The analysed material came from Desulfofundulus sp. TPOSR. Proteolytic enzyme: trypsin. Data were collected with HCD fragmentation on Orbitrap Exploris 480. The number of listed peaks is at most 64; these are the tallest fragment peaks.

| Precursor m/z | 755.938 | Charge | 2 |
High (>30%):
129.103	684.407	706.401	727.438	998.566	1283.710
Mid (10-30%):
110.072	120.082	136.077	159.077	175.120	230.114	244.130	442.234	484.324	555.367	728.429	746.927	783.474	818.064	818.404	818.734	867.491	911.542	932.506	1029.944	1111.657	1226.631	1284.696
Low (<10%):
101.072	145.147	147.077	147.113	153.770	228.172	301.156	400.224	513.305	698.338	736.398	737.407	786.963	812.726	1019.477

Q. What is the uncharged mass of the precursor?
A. With 1.00728 as the proton mass, (m/z − 1.00728) × 2 = 1509.861 Da.

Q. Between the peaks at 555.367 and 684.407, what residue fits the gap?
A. Difference 129.040, in line with glutamate (E) (residue mass 129.043).

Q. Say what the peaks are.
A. imm. Q at 101.072 | y1 at 175.120 | b2 at 228.172 | b4 at 400.224 | y4 at 484.324 | b5 at 513.305 | y5 at 555.367 | y6 at 684.407 | y13++ at 706.401 | precursor-H2O++ at 746.927 | y7 at 783.474 | y8 at 911.542 | y9 at 998.566 | y10 at 1111.657 | y12 at 1283.710

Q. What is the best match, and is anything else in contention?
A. VKGDLSQVEAPLVR
Confidence: near certain

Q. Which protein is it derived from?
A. Riboflavin biosynthesis protein RibBA (ribBA, A0A1M6KFX9, Desulfofundulus thermosubterraneus), residues 240 to 253.

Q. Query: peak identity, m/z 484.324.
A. m/z 484.324: y4, the last 4 residues (PLVR), charge 1+.